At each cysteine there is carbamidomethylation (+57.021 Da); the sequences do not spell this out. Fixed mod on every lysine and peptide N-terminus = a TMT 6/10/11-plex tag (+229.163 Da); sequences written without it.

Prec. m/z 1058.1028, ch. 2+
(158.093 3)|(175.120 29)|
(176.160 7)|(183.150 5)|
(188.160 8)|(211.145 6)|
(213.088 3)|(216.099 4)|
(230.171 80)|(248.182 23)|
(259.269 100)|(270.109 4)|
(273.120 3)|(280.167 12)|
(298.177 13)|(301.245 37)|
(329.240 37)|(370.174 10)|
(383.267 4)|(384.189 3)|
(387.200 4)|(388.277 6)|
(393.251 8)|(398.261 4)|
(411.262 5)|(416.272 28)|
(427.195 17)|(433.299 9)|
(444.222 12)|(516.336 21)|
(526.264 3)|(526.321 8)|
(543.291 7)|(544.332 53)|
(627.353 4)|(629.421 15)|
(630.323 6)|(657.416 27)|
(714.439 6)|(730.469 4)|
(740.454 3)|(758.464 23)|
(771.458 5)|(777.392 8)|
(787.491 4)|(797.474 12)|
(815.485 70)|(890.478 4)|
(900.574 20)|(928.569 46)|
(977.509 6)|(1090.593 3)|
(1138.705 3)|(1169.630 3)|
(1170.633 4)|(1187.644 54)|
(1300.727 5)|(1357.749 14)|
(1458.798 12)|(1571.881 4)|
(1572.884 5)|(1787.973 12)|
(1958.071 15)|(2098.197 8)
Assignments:
ion	m/z
y1-NH3	158.093
y1	175.120
int. IP-CO	183.150
int. IP	211.145
int. PD	213.088
int. SQ	216.099
cleaved tag	230.171
int. GPD	270.109
y2-NH3	273.120
int. PLS-H2O	280.167
int. PLS	298.177
a1	301.245
b1	329.240
y3-NH3	370.174
y3	387.200
a2	388.277
b2-H2O	398.261
int. IPLS	411.262
b2	416.272
y4-NH3	427.195
y4	444.222
a3	516.336
y5-NH3	526.264
b3-H2O	526.321
y5	543.291
b3	544.332
a4	629.421
y6	630.323
b4	657.416
a5	730.469
b5-H2O	740.454
b5	758.464
y7	777.392
a6	787.491
b6-H2O	797.474
b6	815.485
y8	890.478
a7	900.574
b7	928.569
y9	977.509
y10	1090.593
b9	1138.705
y11-H2O	1169.630
y11-H2O 13C	1170.633
y11	1187.644
y12	1300.727
y13	1357.749
y14	1458.798
y15	1571.881
y15 13C	1572.884
Peptide candidates:
#1 VSQLTGIPLSIFSVGPDR: 99%
PTMs: only the fixed ones; Elemental formula: C93[13C]4H160N23[15N]O28; Calculated mass: 2114.1938 Da; Precursor error: -1.3 ppm; Matched intensity: 78%; Bond coverage: 16 of 17; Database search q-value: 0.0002; Precursor neutral mass: 2114.191 Da; Order not shown by the fragments: P16-D17

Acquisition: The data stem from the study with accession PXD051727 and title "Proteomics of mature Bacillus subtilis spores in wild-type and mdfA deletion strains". In terms of species, the sample is from Bacillus subtilis PY79. Recorded for this sample: strain: PY79; material: mature spores; extract: high pH reversed-phase peptide fraction; fraction: 8. Proteins were cut into peptides with trypsin. Measured on Orbitrap Fusion.